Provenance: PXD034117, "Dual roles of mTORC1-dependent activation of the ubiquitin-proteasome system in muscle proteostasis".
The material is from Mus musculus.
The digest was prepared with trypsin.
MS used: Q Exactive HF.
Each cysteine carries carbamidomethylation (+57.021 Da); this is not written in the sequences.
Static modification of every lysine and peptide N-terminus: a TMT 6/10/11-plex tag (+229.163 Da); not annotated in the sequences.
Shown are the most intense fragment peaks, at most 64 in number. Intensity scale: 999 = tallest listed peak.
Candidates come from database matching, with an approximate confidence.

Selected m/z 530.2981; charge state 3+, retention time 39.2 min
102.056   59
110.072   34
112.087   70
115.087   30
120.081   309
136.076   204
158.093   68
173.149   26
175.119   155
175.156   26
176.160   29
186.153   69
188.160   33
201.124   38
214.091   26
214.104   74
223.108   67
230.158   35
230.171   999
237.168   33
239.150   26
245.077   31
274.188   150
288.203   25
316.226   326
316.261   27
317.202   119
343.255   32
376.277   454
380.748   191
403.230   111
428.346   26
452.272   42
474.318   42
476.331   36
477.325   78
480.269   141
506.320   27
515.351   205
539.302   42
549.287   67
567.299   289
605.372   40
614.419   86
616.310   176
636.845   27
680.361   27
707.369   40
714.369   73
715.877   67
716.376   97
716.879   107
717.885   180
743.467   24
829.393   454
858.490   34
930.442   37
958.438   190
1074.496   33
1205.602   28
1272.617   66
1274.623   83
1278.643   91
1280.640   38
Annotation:
376.277: y1 +K
316.226: y3++ +VR
380.748: y4++ +E
636.845: y8++
317.202: b1 +S
480.269: b2 +Y
567.299: b3 +S
714.369: b4 +F
829.393: b5 +D
958.438: b6 +E
515.351: y2-NH3
614.419: y3-NH3
743.467: y4-NH3
858.490: y5-NH3
549.287: b3-H2O
452.272: a2
539.302: a3
930.442: a6
245.077: int(DE)
102.056: Imm-E
112.087: Imm-R-NH3
120.081: Imm-F
136.076: Imm-Y
230.171: tag ion
Candidate: SYSFDEVRK
Confidence in the match: 99%
Chemical formula: C66[13C]8H115N15[15N]2O21; Calculated monoisotopic mass: 1587.8663 Da; Bonds covered: 7 of 8; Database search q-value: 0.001; Taxon: Mus musculus; Stretches of unproven order: V7-R8